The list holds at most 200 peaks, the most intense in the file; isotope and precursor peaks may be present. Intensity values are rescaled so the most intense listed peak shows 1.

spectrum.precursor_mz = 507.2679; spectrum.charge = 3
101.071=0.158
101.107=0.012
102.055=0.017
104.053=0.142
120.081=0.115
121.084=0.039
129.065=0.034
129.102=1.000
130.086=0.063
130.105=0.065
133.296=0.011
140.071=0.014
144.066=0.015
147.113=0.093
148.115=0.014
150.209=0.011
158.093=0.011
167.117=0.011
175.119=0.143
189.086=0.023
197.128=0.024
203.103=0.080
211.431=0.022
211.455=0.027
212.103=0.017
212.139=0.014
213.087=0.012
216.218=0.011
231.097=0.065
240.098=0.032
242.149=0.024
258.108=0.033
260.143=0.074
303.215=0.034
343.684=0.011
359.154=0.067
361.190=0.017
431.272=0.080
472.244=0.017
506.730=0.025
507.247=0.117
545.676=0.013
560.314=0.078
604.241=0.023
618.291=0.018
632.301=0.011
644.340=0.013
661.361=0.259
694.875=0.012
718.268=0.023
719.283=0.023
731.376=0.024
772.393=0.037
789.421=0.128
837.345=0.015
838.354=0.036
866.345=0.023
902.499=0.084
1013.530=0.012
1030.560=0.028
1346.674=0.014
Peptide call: MKTEQLQTEQKR
Assignment confidence: 0.99
Modifications: none; Molecular formula: C62H110N20O22S; Error: -0.4 ppm; Explained intensity: 39%; Cleavages seen: 11 of 11; From protein: Ribose import permease protein RbsC (rbsC, P36948); Location: 1-12; Organism: Bacillus subtilis; Residues the ladder does not order: none
Fragment assignments:
y1	175.12
y2	303.22
y3	431.27
y4	560.31
y5	661.36
y6	789.42
y7	902.50
y8	1030.56
y11^2+	694.88
b2	260.14
b3	361.19
b5	618.29
b6	731.38
y1-NH3	158.09
y5-NH3	644.34
y6-NH3	772.39
y8-NH3	1013.53
int. TEQ	359.15
imm(Q)	101.07
imm(K)	101.11
imm(E)	102.06
imm(M)	104.05

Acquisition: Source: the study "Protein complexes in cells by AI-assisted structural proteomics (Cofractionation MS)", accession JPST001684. Sample source (organism): Bacillus subtilis subsp. subtilis str. 168. The sample: strain: 168. Proteins were digested with trypsin. The experiment used Q Exactive as its mass spectrometer.